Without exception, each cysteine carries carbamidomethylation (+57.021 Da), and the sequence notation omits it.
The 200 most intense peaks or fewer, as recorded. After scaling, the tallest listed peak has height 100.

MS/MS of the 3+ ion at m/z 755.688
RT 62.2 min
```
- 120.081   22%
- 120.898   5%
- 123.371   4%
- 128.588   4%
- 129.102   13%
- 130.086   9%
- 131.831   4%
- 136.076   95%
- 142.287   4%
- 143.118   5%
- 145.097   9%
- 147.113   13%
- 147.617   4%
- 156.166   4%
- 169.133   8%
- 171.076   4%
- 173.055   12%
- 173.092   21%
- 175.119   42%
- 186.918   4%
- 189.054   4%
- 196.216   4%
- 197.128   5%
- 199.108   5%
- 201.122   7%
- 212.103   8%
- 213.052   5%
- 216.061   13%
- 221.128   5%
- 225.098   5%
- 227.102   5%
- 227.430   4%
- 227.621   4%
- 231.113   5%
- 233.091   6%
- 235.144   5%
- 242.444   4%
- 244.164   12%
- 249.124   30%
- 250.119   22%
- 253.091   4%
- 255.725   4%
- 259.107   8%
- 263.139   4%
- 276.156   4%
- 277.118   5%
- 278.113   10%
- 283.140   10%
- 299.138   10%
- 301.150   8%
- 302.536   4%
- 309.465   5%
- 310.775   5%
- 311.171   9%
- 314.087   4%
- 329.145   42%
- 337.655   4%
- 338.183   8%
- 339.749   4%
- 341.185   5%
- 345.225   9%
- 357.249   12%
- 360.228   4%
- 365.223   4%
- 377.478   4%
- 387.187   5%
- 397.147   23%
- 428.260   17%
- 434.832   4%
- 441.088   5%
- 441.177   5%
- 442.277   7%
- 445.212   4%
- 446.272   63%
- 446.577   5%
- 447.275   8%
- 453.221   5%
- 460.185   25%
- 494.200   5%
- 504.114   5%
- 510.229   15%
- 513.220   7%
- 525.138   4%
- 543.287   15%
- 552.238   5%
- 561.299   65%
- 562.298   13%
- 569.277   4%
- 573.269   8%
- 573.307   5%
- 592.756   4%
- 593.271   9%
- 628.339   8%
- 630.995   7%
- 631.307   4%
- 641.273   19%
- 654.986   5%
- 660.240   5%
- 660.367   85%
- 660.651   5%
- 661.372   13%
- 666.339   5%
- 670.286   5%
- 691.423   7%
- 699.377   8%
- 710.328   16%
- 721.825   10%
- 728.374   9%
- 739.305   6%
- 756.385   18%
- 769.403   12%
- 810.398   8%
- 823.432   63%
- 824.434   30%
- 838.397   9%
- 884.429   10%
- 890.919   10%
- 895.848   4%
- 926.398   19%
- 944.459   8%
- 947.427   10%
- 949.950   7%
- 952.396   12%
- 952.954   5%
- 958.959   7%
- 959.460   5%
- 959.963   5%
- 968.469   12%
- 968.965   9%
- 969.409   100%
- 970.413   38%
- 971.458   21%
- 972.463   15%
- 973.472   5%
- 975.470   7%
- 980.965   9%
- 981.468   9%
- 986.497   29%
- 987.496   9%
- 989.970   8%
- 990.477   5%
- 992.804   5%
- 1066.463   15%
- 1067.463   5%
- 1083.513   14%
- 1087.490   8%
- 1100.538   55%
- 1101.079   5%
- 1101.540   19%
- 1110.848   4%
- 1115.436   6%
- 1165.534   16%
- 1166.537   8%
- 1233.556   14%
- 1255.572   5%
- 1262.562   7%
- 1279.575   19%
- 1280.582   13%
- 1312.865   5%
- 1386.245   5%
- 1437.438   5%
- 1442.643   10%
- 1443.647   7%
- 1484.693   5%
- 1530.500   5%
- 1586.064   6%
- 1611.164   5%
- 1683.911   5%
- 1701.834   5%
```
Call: [Carbamyl]-DGLMIHSGDPVNYYVDTAVR
Match confidence: 90%
Modifications: carbamylation on the N-terminus | Formula: C98H149N27O33S | Theoretical neutral mass: 2264.0532 Da | Bonds covered: 15 of 19 | Source protein: Small ribosomal subunit protein uS3 (RPS3, P23396) | Taxon: Homo sapiens | Precursor neutral mass: 2264.042 Da
Assignments: 175.119 y1+ +R; 345.225 y3+ +AV; 446.272 y4+ +T; 561.299 y5+ +D; 660.367 y6+ +V; 823.432 y7+ +Y; 986.497 y8+ +Y; 1100.538 y9+ +N; 216.061 b2+ +[Carbamyl]-DG; 329.145 b3+ +L; 460.185 b4+ +M; 573.269 b5+ +I; 710.328 b6+ +H; 969.409 b9+ +SGD; 1066.463 b10+ +P; 1165.534 b11+ +V; 1279.575 b12+ +N; 1442.643 b13+ +Y; 721.825 b13++; 428.260 y4-H2O+; 543.287 y5-H2O+; 1083.513 y9-NH3+; 838.397 y15-NH3++; 301.150 a3+; 145.097 internal TA-CO; 169.133 internal PV-CO; 173.055 internal GD; 173.092 internal TA; 197.128 internal PV; 225.098 internal HS; 235.144 internal YV-CO; 250.119 internal NY-CO; 263.139 internal YV; 278.113 internal NY; 311.171 internal PVN; 338.183 internal IHS; 387.187 internal VDTA; 397.147 internal HSGD; 441.177 internal NYY; 136.076 immonium Y; 447.275 y4+ isotope; 562.298 y5+ isotope; 661.372 y6+ isotope; 824.434 y7+ isotope; 970.413 b9+ isotope; 987.496 y8+ isotope; 1067.463 b10+ isotope; 1101.540 y9+ isotope; 1166.537 b11+ isotope; 1280.582 b12+ isotope; 1443.647 b13+ isotope

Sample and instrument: Species sampled: Homo sapiens. The sample: clinical group: histologically normal; time: adult; material: CD4+ T cells; extract: basic reversed-phase peptide fractionation; method: basic reversed-phase fractionation, LTQ Orbitrap Elite; fraction: 07. Peptide fragmentation: HCD.